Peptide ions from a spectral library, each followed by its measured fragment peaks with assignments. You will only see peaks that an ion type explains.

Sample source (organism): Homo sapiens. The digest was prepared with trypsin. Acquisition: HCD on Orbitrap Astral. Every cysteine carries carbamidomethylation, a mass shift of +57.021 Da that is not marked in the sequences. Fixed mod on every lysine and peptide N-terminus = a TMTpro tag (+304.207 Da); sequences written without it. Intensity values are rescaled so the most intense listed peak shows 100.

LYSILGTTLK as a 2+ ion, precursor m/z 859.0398
136.075;18 imm Y,305.213;16 tag ion,390.302;24 a1,418.298;89 b1,451.320;100 y1
477.272;9 int YSIL,553.363;14 a2,564.400;28 y2,581.359;39 b2,640.399;13 a3
650.386;24 y9++,665.448;22 y3,668.395;84 b3,763.469;32 b4-H2O,766.500;11 y4
781.474;39 b4,823.521;24 y5,894.564;49 b5,936.608;34 y6,1049.702;13 y7
1052.634;16 b7,1135.669;11 b8-H2O,1299.783;15 y9
Probability: 0.99

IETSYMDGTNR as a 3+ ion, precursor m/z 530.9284
112.086;6 imm R-NH3,136.075;100 imm Y,158.091;4 y1-NH3,171.075;4 int TS-H2O,175.119;13 y1
189.085;3 int TS,272.135;11 y2-NH3,305.215;6 tag ion,390.209;6 y3,390.302;9 a1
418.297;45 b1,428.681;4 y7++,429.218;5 y4-H2O,430.202;3 y4-NH3,447.230;51 y4
524.925;6 parent-H2O+++,544.249;8 y5-H2O,545.231;4 y5-NH3,547.339;35 b2,562.255;59 y5
630.375;9 b3-H2O,648.389;24 b3,676.270;3 y6-NH3,693.298;47 y6,707.426;8 a4
717.411;22 b4-H2O,735.421;36 b4,856.360;11 y7,870.485;5 a5,880.471;11 b5-H2O
898.477;12 b5,925.390;4 y8-H2O,943.396;5 y8
Probability: 0.99

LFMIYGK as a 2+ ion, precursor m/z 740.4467
305.214;29 tag ion,390.303;55 a1,418.295;65 b1,451.324;13 y1,508.337;23 y2
565.363;100 b2,668.412;50 a3,671.405;65 y3,696.411;79 b3,781.494;37 a4
784.504;37 y4,809.487;21 b4,1029.568;13 b6,1062.618;57 y6
Probability: 0.99

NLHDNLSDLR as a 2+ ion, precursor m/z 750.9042
110.071;15 imm H,158.092;6 y1-NH3,175.118;22 y1,271.175;7 y2-NH3,288.202;100 y2
305.212;4 tag ion,419.255;15 b1,449.735;9 b5++,473.236;5 y4-NH3,603.343;4 y5
641.404;4 a3,699.385;4 y6-H2O,700.361;7 y6-NH3,717.386;51 y6,741.909;6 parent-H2O++
742.389;9 parent-NH3++,784.420;5 b4,832.417;9 y7,969.479;9 y8,1082.558;7 y9
Probability: 0.99

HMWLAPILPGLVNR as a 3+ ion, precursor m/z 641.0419
159.091;55 imm W,175.118;10 y1,221.638;12 b1++,287.159;50 b2++,367.231;12 int PGLV
380.200;49 b3++,436.740;13 b4++,442.275;33 b1,472.263;25 b5++,545.319;10 a2
558.334;23 y5,573.312;11 b2,655.391;100 y6,759.397;52 b3,872.474;18 b4
943.517;27 b5,978.607;75 y9,1049.654;20 y10
Probability: 0.99